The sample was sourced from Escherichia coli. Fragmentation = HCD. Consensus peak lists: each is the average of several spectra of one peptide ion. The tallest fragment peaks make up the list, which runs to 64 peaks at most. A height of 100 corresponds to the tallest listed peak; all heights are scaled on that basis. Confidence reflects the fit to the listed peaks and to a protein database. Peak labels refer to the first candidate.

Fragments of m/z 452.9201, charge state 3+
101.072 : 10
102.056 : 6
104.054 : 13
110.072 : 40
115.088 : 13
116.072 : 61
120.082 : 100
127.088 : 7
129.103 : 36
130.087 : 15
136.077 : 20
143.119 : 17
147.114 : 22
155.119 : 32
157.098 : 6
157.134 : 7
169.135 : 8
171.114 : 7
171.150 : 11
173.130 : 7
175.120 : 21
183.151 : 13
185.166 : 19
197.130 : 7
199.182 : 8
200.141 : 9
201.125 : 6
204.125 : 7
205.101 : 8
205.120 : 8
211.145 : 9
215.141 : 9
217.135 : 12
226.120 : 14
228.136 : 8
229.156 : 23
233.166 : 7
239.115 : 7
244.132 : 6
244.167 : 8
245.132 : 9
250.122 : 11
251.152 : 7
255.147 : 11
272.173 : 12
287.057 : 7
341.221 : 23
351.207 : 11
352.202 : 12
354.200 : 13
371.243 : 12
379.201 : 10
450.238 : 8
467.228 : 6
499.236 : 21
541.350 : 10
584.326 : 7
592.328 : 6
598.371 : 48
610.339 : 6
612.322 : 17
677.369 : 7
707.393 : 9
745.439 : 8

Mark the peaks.
104.054 immonium M, 110.072 immonium H, 120.082 immonium F, 175.120 y1, 228.136 internal GGI, 239.115 b2, 250.122 b4²⁺, 255.147 y2-NH3, 272.173 y2, 352.202 b3, 371.243 y3, 499.236 b4, 541.350 y5, 584.326 a5, 598.371 y6, 612.322 b5, 745.439 y7

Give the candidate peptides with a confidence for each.
HTLM(+15.99)LFGGIVPR
Certainty: firm, 99%
Close rivals: none found

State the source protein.
Inorganic triphosphatase (ygiF, P30871), residues 263 to 274.

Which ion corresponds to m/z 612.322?
m/z 612.322 represents b5, namely the first 5 residues (HTLML), charge 1+.

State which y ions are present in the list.
y1, y2, y3, y5, y6 and y7.

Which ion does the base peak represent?
The ion at m/z 120.082 is immonium F, corresponding to the immonium ion of phenylalanine.